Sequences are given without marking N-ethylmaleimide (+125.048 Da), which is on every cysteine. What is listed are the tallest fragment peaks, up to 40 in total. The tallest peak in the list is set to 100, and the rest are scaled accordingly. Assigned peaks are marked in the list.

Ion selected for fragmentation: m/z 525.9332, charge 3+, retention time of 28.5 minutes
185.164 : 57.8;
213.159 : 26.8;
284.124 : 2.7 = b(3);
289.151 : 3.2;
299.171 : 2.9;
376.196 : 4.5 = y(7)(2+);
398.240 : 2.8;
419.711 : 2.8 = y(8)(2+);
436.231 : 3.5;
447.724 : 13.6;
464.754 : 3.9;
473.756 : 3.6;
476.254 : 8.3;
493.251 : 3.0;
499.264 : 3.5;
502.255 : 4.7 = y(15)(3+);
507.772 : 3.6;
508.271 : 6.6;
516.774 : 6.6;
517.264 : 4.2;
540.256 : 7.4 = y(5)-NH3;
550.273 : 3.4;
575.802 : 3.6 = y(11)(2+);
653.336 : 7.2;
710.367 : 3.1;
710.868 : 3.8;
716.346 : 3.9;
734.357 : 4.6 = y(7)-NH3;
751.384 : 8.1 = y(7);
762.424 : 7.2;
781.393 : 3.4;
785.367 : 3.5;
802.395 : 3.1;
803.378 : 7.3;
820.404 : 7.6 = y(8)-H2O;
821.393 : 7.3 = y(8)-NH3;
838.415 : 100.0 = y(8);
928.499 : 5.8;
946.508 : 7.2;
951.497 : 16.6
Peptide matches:
1. APDAAALQSPPHSGTR (confidence 50%)
2. APDAAALSQPPHSGTR (confidence 25%)
These differ by one swap of neighbours.
Observed mass: 1574.778 Da

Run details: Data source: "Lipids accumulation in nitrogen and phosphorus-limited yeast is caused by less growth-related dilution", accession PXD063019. Species in the dataset: Yarrowia lipolytica and Rhodotorula toruloides. Recorded for this sample: strain: IFO0880; material: cells; method: label-free data-dependent acquisition, Orbitrap Fusion Lumos. Protease for the digest: trypsin. The peptide ions were fragmented by HCD.